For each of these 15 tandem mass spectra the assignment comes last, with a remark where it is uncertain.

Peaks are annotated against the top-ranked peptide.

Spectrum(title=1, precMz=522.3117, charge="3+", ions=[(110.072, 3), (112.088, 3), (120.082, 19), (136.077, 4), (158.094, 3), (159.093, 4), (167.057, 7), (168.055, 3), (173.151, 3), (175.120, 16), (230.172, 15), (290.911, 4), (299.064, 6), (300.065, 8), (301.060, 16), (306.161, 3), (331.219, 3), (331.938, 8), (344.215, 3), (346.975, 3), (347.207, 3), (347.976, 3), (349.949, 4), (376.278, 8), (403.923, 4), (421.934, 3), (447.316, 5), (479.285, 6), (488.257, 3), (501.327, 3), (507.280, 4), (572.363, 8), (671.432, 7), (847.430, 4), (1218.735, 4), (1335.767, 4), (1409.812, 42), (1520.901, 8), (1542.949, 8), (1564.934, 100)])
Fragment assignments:
112.088,Imm-R-NH3
158.094,y(1)-NH3
175.120,y(1)
230.172,tag ion
331.219,b(1)
347.207,y(3)
501.327,b(3)
572.363,b(4)
671.432,b(5)
1218.735,b(10)
1564.934,p
Candidates: {"(tmt)-TIGAVVLLAETAR plus a sodium ion in place of a proton (+21.982 Da), site not determined": "40%"}

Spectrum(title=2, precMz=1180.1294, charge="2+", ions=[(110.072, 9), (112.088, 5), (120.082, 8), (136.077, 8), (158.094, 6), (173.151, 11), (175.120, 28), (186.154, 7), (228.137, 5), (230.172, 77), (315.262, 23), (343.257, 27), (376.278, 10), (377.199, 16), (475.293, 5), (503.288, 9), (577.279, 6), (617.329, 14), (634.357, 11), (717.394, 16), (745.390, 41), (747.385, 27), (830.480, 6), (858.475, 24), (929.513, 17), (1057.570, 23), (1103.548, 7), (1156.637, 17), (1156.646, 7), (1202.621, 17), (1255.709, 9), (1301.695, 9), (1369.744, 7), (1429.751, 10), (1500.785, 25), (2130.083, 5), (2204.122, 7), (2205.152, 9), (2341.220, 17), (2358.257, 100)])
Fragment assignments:
112.088,Imm-R-NH3
158.094,y(1)-NH3
175.120,y(1)
228.137,internal-QV
230.172,tag ion
315.262,a(1)
343.257,b(1)
377.199,y(3)
475.293,a(2)
503.288,b(2)
577.279,y(5)
617.329,b(3)
717.394,a(4)
745.390,b(4)
747.385,y(7)
830.480,a(5)
858.475,b(5)
929.513,b(6)
1057.570,b(7)
1103.548,y(10)
1156.637,b(8)
1202.621,y(11)
1255.709,b(9)
1301.695,y(12)
1369.744,b(10)
1429.751,y(13)
1500.785,y(14)
2358.257,p
Candidates: {"(tmt)-LC(cam)NQIAQVVNIEGIAEAMR isolated at M+1": "99%"}
Protein: 3-Hydroxyisobutyrate dehydrogenase (H16_A3004, Q0K7E1)
Order taken from the database: I11-E12, G13-I14, A15-E16, A17-M18

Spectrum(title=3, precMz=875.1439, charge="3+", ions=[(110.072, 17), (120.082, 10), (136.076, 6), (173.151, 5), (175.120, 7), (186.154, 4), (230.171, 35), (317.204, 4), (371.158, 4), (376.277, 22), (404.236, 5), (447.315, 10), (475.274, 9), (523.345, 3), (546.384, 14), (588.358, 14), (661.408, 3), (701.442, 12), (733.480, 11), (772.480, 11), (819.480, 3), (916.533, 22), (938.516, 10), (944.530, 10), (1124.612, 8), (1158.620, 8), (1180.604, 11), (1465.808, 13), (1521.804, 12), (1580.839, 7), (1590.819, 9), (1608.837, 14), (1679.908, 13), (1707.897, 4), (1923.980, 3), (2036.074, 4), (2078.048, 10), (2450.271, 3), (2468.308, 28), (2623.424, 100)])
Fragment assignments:
230.171,tag ion
317.204,b(1)
371.158,internal-PSAD
376.277,y(1)
404.236,b(2)
447.315,y(2)
475.274,b(3)
546.384,y(3)
588.358,b(4)
661.408,y(4)
701.442,b(5)
772.480,b(6)
819.480,y(6)
916.533,y(7)
944.530,b(8)
1158.620,b(10)
1465.808,y(12)
1521.804,b(13)
1580.839,y(13)
1590.819,b(14)-H2O
1608.837,b(14)
1679.908,y(14)
1707.897,b(15)
2036.074,y(18)
2078.048,b(19)
2623.424,p
Candidates: {"(tmt)-SSALLAGDVDVIESVPSADVAK(tmt) + a sodium ion in place of a proton (+21.982 Da) (site open)": "90%"}
Protein: ABC transporter substrate-binding protein (H16_A2642, Q0K8E7)

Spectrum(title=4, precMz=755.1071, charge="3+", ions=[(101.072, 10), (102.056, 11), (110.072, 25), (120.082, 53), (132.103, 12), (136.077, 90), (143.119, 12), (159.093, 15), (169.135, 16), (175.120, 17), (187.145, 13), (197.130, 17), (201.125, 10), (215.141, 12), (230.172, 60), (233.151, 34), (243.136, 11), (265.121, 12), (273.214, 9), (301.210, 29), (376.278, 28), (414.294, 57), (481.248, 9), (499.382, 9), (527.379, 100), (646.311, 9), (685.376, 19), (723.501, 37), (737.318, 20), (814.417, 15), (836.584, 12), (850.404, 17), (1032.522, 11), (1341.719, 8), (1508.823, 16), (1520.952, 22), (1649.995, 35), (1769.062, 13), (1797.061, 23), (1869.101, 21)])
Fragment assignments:
102.056,Imm-E
120.082,Imm-F
132.103,y(1)
136.077,Imm-Y
169.135,internal-PV-CO
197.130,internal-PV
215.141,y(2)-H2O
230.172,tag ion
233.151,y(2)
265.121,internal-YT
273.214,a(1)
301.210,b(1)
414.294,b(2)
499.382,a(3)
527.379,b(3)
685.376,internal-PK(tmt)DD
723.501,b(5)
814.417,internal-PK(tmt)DDE
836.584,b(6)
1520.952,b(10)
1649.995,b(11)
1769.062,a(12)
1797.061,b(12)
Candidates: {"(tmt)-ALIPVLPK(tmt)DDEFAYTI": "99%"}
Protein: Polyribonucleotide nucleotidyltransferase (pnp, Q0KCT4)
Peptide ends: one end was not made by the enzyme
Order taken from the database: P4-V5, P7-D10, A13-Y14

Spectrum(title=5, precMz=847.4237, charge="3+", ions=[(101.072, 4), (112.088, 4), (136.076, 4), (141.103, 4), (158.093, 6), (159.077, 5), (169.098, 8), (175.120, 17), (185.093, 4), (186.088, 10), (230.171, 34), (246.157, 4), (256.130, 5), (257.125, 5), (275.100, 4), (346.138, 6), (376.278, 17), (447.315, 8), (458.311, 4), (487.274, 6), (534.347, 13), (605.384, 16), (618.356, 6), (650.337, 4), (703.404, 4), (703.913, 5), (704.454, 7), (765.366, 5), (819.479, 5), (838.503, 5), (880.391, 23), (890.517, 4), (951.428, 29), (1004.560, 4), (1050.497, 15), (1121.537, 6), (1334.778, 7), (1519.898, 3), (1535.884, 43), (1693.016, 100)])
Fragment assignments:
101.072,Imm-Q
136.076,Imm-Y
230.171,tag ion
257.125,internal-ANA
376.278,y(1)
447.315,y(2)
487.274,b(2)
534.347,y(3)
605.384,y(4)
650.337,b(3)
704.454,y(5)
765.366,b(4)
819.479,y(6)
880.391,b(5)
890.517,y(7)
951.428,b(6)
1004.560,y(8)
1050.497,b(7)
1121.537,b(8)
Candidates: {"(tmt)-QEYDDAVASAGQ(deam)ANADVASAK(tmt)": "50%", "(tmt)-QEYDDAVASAGQANADVASAK(tmt) isolated at M+1": "30%", "(tmt)-QEYDDAVASAGQAN(deam)ADVASAK(tmt)": "10%"}
Protein: Acriflavin resistance protein A (H16_A3729, Q0K5D6)

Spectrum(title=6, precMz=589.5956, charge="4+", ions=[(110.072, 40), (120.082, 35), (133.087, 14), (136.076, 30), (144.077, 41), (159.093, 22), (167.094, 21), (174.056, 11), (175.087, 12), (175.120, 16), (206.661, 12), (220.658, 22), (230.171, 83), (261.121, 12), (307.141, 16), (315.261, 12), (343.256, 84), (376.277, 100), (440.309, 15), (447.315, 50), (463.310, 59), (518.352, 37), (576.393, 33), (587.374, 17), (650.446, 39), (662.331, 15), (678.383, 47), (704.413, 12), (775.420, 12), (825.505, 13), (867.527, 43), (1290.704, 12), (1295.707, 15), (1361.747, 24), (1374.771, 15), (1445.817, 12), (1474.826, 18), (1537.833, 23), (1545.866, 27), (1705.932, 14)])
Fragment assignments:
110.072,Imm-H
136.076,Imm-Y
230.171,tag ion
315.261,a(1)
343.256,b(1)
376.277,y(1)
440.309,b(2)
463.310,y(2)
576.393,y(3)
650.446,b(4)
1290.704,b(9)
1361.747,b(10)
1374.771,y(10)
1445.817,y(11)
1474.826,b(11)
1545.866,b(12)
1705.932,y(13)
Candidates: {"(tmt)-LPPLPYAH(cam)DALAPHISK(tmt)": "35%", "(tmt)-LPPLPYAHDALAPH(cam)ISK(tmt)": "35%"}

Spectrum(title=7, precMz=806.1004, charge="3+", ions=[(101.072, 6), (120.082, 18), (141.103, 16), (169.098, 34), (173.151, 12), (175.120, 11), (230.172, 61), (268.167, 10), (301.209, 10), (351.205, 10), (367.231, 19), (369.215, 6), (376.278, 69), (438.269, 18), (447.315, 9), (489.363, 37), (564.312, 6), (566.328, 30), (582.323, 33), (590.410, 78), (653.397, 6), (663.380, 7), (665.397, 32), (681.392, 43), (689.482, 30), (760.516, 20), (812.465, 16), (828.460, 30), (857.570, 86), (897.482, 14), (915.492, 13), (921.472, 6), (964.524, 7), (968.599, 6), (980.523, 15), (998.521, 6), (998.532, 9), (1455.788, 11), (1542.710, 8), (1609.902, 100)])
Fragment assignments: nothing assigned
Candidates: no confident match

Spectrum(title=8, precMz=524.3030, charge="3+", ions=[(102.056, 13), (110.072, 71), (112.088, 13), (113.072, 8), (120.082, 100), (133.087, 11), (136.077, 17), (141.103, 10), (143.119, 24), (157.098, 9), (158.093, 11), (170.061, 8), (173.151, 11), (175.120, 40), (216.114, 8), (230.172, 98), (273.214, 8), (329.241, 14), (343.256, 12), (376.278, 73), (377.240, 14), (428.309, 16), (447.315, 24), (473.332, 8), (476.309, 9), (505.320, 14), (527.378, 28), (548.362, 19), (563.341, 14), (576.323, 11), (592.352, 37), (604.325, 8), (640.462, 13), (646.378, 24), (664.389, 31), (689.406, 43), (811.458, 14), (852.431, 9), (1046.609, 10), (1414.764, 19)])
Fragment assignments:
102.056,Imm-E
120.082,Imm-F
230.172,tag ion
376.278,y(1)
377.240,b(1)
476.309,b(2)
505.320,y(2)
563.341,b(3)
592.352,y(3)
646.378,b(4)-H2O
664.389,b(4)
689.406,y(4)
811.458,b(5)
Candidates: {"(tmt)-FVSTFAPSEK(tmt)": "99%"}
Protein: Ubiquinol-cytochrome c reductase iron-sulfur subunit (qcrA, Q0K6A5)
Peptide ends: one end was not made by the enzyme
Order taken from the database: none

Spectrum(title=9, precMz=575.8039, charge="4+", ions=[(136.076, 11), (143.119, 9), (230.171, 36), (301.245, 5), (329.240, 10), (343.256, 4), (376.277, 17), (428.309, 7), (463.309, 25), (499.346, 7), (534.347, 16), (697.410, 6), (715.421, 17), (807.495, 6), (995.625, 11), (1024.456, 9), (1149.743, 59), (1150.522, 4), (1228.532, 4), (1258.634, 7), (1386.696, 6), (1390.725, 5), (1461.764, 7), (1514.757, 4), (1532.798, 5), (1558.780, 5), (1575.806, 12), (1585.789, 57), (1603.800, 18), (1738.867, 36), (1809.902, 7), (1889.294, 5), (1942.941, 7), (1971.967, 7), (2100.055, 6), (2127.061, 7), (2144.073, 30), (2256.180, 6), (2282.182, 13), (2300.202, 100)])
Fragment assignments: nothing assigned
Candidates: unidentified

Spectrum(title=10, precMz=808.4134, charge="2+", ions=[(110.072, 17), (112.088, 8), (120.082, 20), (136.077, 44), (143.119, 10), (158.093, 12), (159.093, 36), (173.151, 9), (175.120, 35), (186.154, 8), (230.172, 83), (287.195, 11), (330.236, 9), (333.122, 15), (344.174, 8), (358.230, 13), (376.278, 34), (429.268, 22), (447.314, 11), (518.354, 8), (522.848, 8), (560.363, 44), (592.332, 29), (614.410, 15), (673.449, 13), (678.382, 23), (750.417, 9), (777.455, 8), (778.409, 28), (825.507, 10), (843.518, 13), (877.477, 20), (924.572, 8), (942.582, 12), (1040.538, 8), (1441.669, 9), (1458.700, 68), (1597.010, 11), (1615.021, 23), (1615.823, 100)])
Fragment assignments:
112.088,Imm-R-NH3
136.077,Imm-Y
158.093,y(1)-NH3
159.093,Imm-W
175.120,y(1)
230.172,tag ion
287.195,b(1)
330.236,a(2)
344.174,y(2)-NH3
358.230,b(2)
429.268,b(3)
592.332,b(4)
750.417,a(5)
778.409,b(5)
877.477,b(6)
1040.538,b(7)
1615.823,p
Candidates: {"(tmt)-GAAYWVYNTWR": "99%"}
Protein: DUF3318 domain-containing protein (H16_A2822, Q0K7X1)
Peptide ends: one end was not made by the enzyme
Order taken from the database: N8-W10

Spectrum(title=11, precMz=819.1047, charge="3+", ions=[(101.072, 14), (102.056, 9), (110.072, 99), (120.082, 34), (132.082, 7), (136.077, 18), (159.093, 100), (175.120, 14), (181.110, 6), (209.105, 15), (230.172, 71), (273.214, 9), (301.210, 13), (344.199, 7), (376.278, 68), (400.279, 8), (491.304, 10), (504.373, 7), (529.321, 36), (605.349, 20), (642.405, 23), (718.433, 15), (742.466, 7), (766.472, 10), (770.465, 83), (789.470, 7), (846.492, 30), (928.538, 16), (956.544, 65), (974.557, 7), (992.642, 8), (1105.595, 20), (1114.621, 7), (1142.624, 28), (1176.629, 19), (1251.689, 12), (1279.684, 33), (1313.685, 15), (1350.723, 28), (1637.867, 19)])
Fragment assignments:
101.072,Imm-Q
102.056,Imm-E
110.072,Imm-H
159.093,Imm-W
181.110,internal-HA-CO
209.105,internal-HA
230.172,tag ion
273.214,a(1)
301.210,b(1)
376.278,y(1)
400.279,b(2)
491.304,y(2)
529.321,b(3)
605.349,y(3)
642.405,b(4)
718.433,y(4)
742.466,a(5)
770.465,b(5)
789.470,y(5)
846.492,y(6)
956.544,b(6)
974.557,y(7)
1105.595,y(8)
1142.624,b(7)
1176.629,y(9)
1251.689,a(8)
1279.684,b(8)
1313.685,y(10)
1350.723,b(9)
Candidates: {"(tmt)-AVEIQWWHAMQGALNDK(tmt)": "99%"}
Protein: sn-glycerol-3-phosphate-binding periplasmic protein UgpB (ugpB, Q0K995)
Peptide ends: one end was not made by the enzyme
Order taken from the database: none

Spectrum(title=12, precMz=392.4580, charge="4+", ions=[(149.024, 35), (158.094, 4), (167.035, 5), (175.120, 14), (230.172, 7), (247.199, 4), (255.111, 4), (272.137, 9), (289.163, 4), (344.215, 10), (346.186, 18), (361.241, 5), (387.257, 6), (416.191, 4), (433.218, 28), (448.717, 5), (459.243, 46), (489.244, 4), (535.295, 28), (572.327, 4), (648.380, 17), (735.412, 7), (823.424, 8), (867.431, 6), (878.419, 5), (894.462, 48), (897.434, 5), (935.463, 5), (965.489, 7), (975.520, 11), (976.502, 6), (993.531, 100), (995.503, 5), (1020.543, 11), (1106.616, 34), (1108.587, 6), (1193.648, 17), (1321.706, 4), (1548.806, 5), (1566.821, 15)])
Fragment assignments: nothing assigned
Candidates: no confident match

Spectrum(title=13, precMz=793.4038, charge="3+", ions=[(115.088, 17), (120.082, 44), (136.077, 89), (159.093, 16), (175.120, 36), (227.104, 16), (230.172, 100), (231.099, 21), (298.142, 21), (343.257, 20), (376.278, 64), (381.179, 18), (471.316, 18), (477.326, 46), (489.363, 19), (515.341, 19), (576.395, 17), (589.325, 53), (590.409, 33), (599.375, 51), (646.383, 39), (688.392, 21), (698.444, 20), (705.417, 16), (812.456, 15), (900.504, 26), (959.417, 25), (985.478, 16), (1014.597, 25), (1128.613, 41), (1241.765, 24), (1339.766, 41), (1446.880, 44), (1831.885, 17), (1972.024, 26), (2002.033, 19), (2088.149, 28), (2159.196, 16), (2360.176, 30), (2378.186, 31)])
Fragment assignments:
120.082,Imm-F
136.077,Imm-Y
175.120,y(1)
230.172,tag ion
515.341,b(3)
646.383,b(4)
985.478,y(8)
Candidates: {"(tmt)-VVSMPC(cam)VELFYAQDVAYR isolated at M+2": "55%"}

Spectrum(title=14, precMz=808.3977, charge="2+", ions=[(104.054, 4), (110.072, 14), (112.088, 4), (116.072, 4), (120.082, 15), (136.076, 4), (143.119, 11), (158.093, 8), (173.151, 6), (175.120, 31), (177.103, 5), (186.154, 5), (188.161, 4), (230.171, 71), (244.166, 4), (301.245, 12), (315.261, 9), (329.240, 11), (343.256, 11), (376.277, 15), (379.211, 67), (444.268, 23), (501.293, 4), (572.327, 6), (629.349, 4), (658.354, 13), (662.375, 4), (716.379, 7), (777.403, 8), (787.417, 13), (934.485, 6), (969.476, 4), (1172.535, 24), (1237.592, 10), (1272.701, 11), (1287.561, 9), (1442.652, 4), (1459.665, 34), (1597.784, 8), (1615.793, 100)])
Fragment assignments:
112.088,Imm-R-NH3
120.082,Imm-F
158.093,y(1)-NH3
175.120,y(1)
230.171,tag ion
301.245,a(1)
329.240,b(1)
379.211,y(3)
444.268,b(2)
501.293,b(3)
572.327,b(4)
629.349,b(5)
716.379,b(6)
787.417,b(7)
934.485,b(8)
1172.535,y(12)
1237.592,b(11)
1287.561,y(13)
1615.793,p
Candidates: {"(tmt)-VDGAGSAFSTDGFR": "99%"}
Protein: DUF2059 domain-containing protein (H16_A0790, Q0KDI4)
Peptide ends: one end was not made by the enzyme
Order taken from the database: S9-D11, G12-F13

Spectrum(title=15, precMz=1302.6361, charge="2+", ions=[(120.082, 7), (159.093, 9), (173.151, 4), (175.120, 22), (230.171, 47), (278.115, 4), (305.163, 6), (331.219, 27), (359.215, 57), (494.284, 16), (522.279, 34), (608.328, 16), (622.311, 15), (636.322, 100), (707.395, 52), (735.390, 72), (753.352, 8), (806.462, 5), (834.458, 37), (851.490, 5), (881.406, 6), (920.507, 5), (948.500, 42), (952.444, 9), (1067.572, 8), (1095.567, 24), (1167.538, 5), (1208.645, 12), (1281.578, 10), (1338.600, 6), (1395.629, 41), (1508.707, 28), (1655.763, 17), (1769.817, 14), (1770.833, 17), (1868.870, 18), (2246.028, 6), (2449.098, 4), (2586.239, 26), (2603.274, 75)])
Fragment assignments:
120.082,Imm-F
159.093,Imm-W
175.120,y(1)
230.171,tag ion
278.115,internal-YN
305.163,y(2)-NH3
331.219,a(1)
359.215,b(1)
494.284,a(2)
522.279,b(2)
608.328,a(3)
622.311,y(5)
636.322,b(3)
707.395,a(4)
735.390,b(4)
753.352,y(6)
806.462,a(5)
834.458,b(5)
881.406,y(7)
920.507,a(6)
948.500,b(6)
952.444,y(8)
1067.572,a(7)
1095.567,b(7)
1167.538,y(10)
1208.645,b(8)
1281.578,y(11)
1338.600,y(12)
1395.629,y(13)
1508.707,y(14)
1655.763,y(15)
1769.817,y(16)
1770.833,y(16) isotope
1868.870,y(17)
2603.274,p
Candidates: {"(tmt)-EYNVVNFLGGNTNAQMGGWFR isolated at M+1": "99%"}
Protein: ABC transporter substrate-binding protein (H16_A3688, Q0K5H6)
Order taken from the database: T12-N13, G17-F20

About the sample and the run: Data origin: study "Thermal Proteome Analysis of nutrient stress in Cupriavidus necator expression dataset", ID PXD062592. The analysed material came from Cupriavidus necator H16. The digesting enzyme was trypsin. Instrument used: Q Exactive. The software merged each recognised isotope cluster into one peak at charge 1.